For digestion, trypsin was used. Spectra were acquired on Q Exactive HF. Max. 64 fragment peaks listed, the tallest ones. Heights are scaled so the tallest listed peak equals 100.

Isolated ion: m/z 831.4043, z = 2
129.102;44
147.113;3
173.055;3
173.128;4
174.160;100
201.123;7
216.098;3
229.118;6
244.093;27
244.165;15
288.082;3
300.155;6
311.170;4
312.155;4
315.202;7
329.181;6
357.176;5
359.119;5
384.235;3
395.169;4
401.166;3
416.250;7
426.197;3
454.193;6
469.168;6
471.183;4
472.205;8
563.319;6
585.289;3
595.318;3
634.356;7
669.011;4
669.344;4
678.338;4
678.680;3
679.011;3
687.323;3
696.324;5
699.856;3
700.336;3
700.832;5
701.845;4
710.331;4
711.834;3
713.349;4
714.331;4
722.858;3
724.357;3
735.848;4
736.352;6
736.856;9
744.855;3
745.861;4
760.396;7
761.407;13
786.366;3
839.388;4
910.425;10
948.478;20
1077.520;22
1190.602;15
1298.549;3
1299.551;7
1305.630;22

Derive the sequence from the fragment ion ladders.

The precursor at m/z 831.4043 with charge 2+ has a neutral mass of 1660.794 Da.

The y ions, taken from the C-terminus, build up from water plus a proton (19.018):
y1 147.113: +128.095 = K
y2 244.165: +97.052 = P
y3 315.202: +71.037 = A
y4 416.250: +101.048 = T
y5 563.319: +147.069 = F
y6 634.356: +71.037 = A
y(n) 948.478: +314.122 = a gap that may be Q + W (this step gives no order)
y(n) 1077.520: +129.042 = E
y(n) 1190.602: +113.082 = L/I
y(n) 1305.630: +115.028 = D
Interval from the last y ion to the full peptide (MH+): 356.17 = an open gap

b ions read from the N-terminal end; the starting point is a proton (1.007):
b2 173.055: +172.048 = a gap that may be D + G (this step gives no order)
b3 244.093: +71.038 = A
b4 357.176: +113.083 = L/I
b5 472.205: +115.029 = D
b6 585.289: +113.084 = L/I
b7 714.331: +129.042 = E

So far the sequence reads [gap 172.048]ALDLE[gap 314.122]AFTAPK, with masses in place of the unread parts. I and L are not distinguished.

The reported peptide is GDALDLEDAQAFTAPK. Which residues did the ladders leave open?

The gap of 172.048 is GD, calculated 172.048.
The gap of 314.122 is DAQ, calculated 314.123.
The whole peptide comes to 1660.794 Da, against 1660.794 measured.

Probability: 0.99
Peak labels: 129.102 y1-H2O+, 244.093 b3+, 1077.520 y10+, 1305.630 y12+, 948.478 y9+, 244.165 y2+, 1190.602 y11+, 472.205 b5+, 416.250 y4+, 634.356 y6+, 315.202 y3+, 300.155 int. DAL, 329.181 a4+, 563.319 y5+, 454.193 b5-H2O+, 696.324 b7-H2O+, 357.176 b4+, 714.331 b7+, 147.113 y1+, 585.289 b6+, 173.055 b2+, 216.098 a3+